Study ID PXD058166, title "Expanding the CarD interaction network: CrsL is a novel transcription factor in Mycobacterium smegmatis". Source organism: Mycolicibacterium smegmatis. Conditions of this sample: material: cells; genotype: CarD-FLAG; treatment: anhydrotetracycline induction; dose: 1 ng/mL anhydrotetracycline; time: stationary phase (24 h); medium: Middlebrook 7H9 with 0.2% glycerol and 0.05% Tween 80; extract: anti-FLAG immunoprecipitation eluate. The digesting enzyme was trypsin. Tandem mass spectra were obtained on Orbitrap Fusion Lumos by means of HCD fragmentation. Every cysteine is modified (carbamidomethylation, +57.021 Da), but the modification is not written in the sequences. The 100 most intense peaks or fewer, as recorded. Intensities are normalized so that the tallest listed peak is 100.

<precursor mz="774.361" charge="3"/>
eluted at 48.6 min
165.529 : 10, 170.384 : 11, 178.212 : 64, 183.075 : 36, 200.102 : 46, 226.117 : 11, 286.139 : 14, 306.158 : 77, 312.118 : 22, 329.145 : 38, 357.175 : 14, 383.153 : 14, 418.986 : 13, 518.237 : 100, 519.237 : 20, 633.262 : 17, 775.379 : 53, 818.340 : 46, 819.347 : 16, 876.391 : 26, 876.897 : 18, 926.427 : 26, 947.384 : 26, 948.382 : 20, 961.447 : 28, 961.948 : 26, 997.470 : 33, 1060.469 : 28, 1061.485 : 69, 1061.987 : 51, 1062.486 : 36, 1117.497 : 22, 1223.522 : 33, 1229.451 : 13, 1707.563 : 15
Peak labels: 306.158 y2 +MR, 518.237 y4 +PD, 633.262 y5 +D, 818.340 y7 +GQ, 947.384 y8 +E, 1060.469 y9 +L, 1223.522 y10 +Y, 876.391 y15^2, 961.447 y17^2 +AV, 1061.485 y19^2 +EA, 200.102 b2 +AQ, 329.145 b3 +E, 183.075 b2-NH3, 312.118 b3-NH3, 383.153 b4-NH3, 286.139 internal AVD, 357.175 internal AAVD, 519.237 y4+i, 819.347 y7+i, 876.897 y15^2+i, 948.382 y8+i, 961.948 y17^2+i, 1061.987 y19^2+i, 1062.486 y19^2+2i
Candidate sequences:
  AQEAAVDAVDKYLEGQDPDMR (confidence 99%)
Modified residues: none | Chemical formula: C97H153N27O37S | Intensity explained: 75% | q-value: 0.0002 | Taxon: Mycolicibacterium smegmatis | Neutral mass: 2320.061 Da | Order taken from the database: A1-Q2, A5-V6, D7-K11, G15-Q16, P18-D19, M20-R21